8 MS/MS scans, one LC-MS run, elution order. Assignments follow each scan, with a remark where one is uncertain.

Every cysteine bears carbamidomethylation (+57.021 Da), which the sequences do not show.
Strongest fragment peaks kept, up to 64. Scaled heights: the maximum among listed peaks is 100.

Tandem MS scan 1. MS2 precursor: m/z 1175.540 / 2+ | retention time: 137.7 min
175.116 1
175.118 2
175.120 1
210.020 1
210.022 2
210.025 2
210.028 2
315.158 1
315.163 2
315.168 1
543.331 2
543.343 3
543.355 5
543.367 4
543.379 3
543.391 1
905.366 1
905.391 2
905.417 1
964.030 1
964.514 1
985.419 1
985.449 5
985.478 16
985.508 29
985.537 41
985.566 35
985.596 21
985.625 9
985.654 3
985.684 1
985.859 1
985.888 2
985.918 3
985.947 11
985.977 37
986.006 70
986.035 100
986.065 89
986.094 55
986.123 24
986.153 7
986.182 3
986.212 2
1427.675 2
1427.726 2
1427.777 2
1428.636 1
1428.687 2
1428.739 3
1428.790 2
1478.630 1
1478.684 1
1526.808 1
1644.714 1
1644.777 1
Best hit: unidentified

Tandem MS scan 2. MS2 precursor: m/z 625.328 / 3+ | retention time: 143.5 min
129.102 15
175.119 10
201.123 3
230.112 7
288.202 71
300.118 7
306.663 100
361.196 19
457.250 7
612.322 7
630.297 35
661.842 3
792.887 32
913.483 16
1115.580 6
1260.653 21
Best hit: SRRPDPLAQVSDFDIR isolated at M+2
Est. probability: 85%
Competing matches: none
Identified fragments: 175.12 is y1, 288.20 is y2, 306.66 is b5++, 612.32 is b5, 661.84 is b12++, 792.89 is b14++, 1260.65 is y11

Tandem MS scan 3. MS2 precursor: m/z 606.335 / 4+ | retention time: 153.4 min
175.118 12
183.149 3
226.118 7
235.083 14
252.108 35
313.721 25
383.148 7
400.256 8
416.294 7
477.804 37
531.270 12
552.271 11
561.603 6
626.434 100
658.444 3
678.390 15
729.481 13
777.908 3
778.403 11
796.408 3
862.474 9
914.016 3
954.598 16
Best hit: NHMLVGGIRPHFYCLPILKR isolated at M+1
Est. probability: 90%
Competing matches: none
Identified fragments: 175.12 is y1, 235.08 is b2-NH3, 252.11 is b2, 313.72 is y5++, 383.15 is b3, 416.29 is y3, 561.60 is b14+++, 626.43 is y5, 914.02 is y15++

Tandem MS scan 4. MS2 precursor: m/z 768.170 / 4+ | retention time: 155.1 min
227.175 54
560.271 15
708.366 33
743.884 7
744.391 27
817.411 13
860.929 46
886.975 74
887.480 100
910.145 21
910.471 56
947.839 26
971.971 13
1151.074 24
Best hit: LLLGLEKPAQGQVSFAGQDVSQLKGEQAR isolated at M+2
Est. probability: 90%
Competing matches: none
Identified fragments: 227.18 is b2, 560.27 is y5, 708.37 is y13++, 743.88 is y14++, 744.39 is y14++ isotope, 817.41 is y15++, 860.93 is y16++, 910.15 is y26+++, 910.47 is y17++, 947.84 is y27+++, 1151.07 is y22++

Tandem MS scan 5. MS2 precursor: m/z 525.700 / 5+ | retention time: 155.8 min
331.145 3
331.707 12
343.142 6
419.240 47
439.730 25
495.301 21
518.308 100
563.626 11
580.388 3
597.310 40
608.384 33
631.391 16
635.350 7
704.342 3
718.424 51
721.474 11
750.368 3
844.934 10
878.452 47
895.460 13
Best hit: QRPIIIITSNNEKELPDAFLRR isolated at M+1
Est. probability: 90%
Competing matches: none
Identified fragments: 331.71 is y5++, 495.30 is b4, 563.63 is y14+++, 580.39 is a5, 597.31 is y15+++, 608.38 is b5, 721.47 is b6, 844.93 is y14++, 895.46 is y15++

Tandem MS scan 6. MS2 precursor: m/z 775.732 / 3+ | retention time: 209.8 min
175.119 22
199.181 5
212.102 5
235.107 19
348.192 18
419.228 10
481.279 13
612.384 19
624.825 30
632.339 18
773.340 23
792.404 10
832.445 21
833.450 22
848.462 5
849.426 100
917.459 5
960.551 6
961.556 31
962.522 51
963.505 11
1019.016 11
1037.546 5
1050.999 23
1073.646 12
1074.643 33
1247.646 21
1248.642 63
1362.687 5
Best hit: AYLAAPGGFLGEDVLGSCATVVR isolated at M+2
Est. probability: 90%
Competing matches: none
Identified fragments: 175.12 is y1, 212.10 is int. PGG, 235.11 is b2, 348.19 is b3, 419.23 is b4, 792.40 is y7, 849.43 is y8, 917.46 is y18++, 962.52 is y9, 1362.69 is y13

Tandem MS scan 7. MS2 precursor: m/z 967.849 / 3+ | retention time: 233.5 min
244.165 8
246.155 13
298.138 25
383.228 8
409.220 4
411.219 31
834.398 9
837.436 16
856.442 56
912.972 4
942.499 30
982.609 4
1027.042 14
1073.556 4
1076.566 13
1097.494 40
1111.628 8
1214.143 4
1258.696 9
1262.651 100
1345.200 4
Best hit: IVDFGAFVN[+0.9840]ILPGKDGLVHISM[+15.9949]LSDAR
Est. probability: 70%
Competing matches: IVDFGAFVNILPGKDGLVHISM[+15.9949]LSDAR isolated at M+1 - 15%
The 1 Da shift has two readings: isotope or deamidation.
Identified fragments, taking the likeliest candidate: 246.16 is y2, 856.44 is y16++, 912.97 is y17++, 1027.04 is y19++, 1076.57 is y20++, 1214.14 is y23++, 1262.65 is b24-NH3++, 1345.20 is y25++

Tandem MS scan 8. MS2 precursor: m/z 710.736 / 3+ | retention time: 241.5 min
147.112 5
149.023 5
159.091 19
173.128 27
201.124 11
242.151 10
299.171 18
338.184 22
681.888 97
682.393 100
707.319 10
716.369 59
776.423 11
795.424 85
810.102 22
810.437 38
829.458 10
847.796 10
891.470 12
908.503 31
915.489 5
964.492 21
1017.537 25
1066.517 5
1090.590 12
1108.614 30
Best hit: LQEQPINVVSILGIDYSIK isolated at M+1
Est. probability: 90%
Competing matches: none
Identified fragments: 147.11 is y1, 242.15 is b2, 795.42 is y7, 891.47 is y8-NH3, 908.50 is y8, 1090.59 is b10-H2O, 1108.61 is b10

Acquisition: This sample is of Pseudomonas putida KT2440 origin. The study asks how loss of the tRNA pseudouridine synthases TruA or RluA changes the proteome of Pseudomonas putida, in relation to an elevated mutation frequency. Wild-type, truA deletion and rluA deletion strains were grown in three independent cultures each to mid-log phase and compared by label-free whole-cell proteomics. Recorded for this sample: strain: PaW85 (KT2440 isogenic); material: whole cells; genotype: truA deletion; medium: M9 glucose + casamino acids; time: mid-log phase. Peptides were produced with trypsin as the protease. Spectrometer: LTQ Orbitrap XL.